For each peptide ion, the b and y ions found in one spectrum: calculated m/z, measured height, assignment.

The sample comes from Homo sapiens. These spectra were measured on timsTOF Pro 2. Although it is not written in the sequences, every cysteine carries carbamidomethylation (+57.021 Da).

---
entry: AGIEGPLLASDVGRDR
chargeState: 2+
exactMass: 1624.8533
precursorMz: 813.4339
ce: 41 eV
Mz: [290.146, 428.214, 602.337, 638.351, 751.435, 804.396, 822.472, 875.433, 909.504, 1024.531, 1336.722, 1451.749]
intensity: [1.000, 0.428, 0.343, 0.157, 0.428, 0.314, 0.329, 0.628, 0.143, 0.771, 0.343, 0.157]
ion: ["y2", "b5", "y5", "b7", "b8", "y7", "b9", "y8", "b10", "b11", "b14", "b15"]

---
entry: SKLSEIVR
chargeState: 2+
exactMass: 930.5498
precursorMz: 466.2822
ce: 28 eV
Mz: [216.134, 274.187, 329.218, 387.271, 516.314, 545.293, 603.346, 716.430, 844.525]
intensity: [0.229, 0.174, 0.198, 0.194, 0.194, 0.344, 0.696, 1.000, 0.051]
ion: ["b2", "y2", "b3", "y3", "y4", "b5", "y5", "y6", "y7"]

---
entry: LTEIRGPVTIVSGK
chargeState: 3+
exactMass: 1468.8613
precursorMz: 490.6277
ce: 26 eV
Mz: [291.166, 390.235, 433.758, 503.319, 563.851, 628.372, 670.388, 678.896, 866.509, 967.557, 1080.641]
intensity: [0.893, 0.500, 0.786, 0.167, 0.393, 0.929, 0.262, 1.000, 0.679, 0.679, 0.536]
ion: ["y3", "y4", "b8++", "y5", "y11++", "y12++", "b6", "y13++", "b8", "b9", "b10"]

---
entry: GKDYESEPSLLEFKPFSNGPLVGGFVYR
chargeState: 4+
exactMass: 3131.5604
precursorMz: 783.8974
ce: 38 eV
Mz: [338.182, 399.219, 437.251, 464.214, 504.287, 532.798, 553.754, 584.319, 593.257, 610.296, 641.341, 680.289, 698.362, 748.351, 755.396, 797.430, 809.331, 892.978, 906.384, 910.515, 993.416, 1007.567, 1014.041, 1063.507, 1064.589, 1106.500, 1168.576, 1178.632, 1219.584, 1265.664, 1348.666, 1495.695]
intensity: [0.090, 0.500, 0.278, 0.417, 0.424, 0.090, 0.222, 0.472, 0.757, 0.160, 0.819, 0.069, 1.000, 0.069, 0.083, 0.375, 0.340, 0.076, 0.292, 0.076, 0.319, 0.312, 0.069, 0.333, 0.271, 0.382, 0.319, 0.083, 0.188, 0.188, 0.076, 0.312]
ion: ["y2", "y7++", "y3", "b4", "y9++", "y10++", "b10++", "y4", "b5", "b11++", "y5", "b6", "y6", "b13++", "y14++", "y7", "b7", "y16++", "b8", "y8", "b9", "y9", "y18++", "b19++", "y10", "b10", "b21++", "y11", "b11", "y12", "b25++", "b13"]

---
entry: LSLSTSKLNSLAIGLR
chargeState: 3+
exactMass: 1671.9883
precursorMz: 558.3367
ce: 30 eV
Mz: [314.207, 345.224, 458.309, 529.346, 542.846, 586.362, 636.885, 642.430, 680.401, 717.414, 729.462, 736.943, 780.459, 843.505, 956.589, 1031.573, 1084.684, 1171.716, 1272.763]
intensity: [0.133, 0.333, 0.522, 0.389, 0.378, 0.111, 0.400, 0.689, 0.511, 0.478, 0.333, 1.000, 0.867, 0.533, 0.122, 0.300, 0.122, 0.256, 0.467]
ion: ["b3", "y3", "y4", "y5", "y10++", "y11++", "y12++", "y6", "y13++", "b7", "y7", "y14++", "y15++", "y8", "y9", "b10", "y10", "y11", "y12"]

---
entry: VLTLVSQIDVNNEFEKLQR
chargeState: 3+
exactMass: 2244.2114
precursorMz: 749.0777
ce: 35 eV
Mz: [213.160, 303.178, 314.207, 416.262, 427.292, 526.360, 544.357, 638.836, 673.399, 696.349, 752.891, 816.921, 820.468, 854.535, 860.437, 909.971, 966.513, 969.562, 1017.037, 1063.553, 1073.579, 1177.596, 1391.691]
intensity: [0.545, 0.308, 0.378, 0.147, 0.186, 0.147, 0.070, 0.167, 0.147, 0.237, 0.173, 0.378, 0.070, 0.064, 0.263, 0.308, 0.083, 0.070, 1.000, 0.244, 0.147, 0.481, 0.077]
ion: ["b2", "y2", "b3", "y3", "b4", "b5", "y4", "y10++", "y5", "y11++", "y12++", "y13++", "y6", "b8", "y14++", "y15++", "y16++", "b9", "y17++", "y8", "y18++", "y9", "y11"]

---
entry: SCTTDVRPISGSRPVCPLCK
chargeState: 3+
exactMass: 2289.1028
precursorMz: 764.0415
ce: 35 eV
Mz: [307.143, 565.192, 664.261, 709.346, 735.881, 757.873, 863.466, 887.422, 920.980, 992.491, 1072.506]
intensity: [0.385, 0.256, 1.000, 0.321, 0.397, 0.436, 0.744, 0.282, 0.333, 0.333, 0.564]
ion: ["y2", "b5", "b6", "b13++", "y13++", "b14++", "y15++", "b16++", "y16++", "b18++", "b19++"]

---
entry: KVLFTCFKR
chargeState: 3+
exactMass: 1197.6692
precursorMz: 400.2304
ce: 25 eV
Mz: [175.119, 303.214, 305.660, 341.255, 429.718, 450.282, 488.323, 589.371, 610.313, 711.361, 858.429, 971.513]
intensity: [1.000, 0.100, 0.440, 0.260, 0.860, 0.210, 0.100, 0.130, 0.110, 0.840, 0.270, 0.280]
ion: ["y1", "y2", "y4++", "b3", "y6++", "y3", "b4", "b5", "y4", "y5", "y6", "y7"]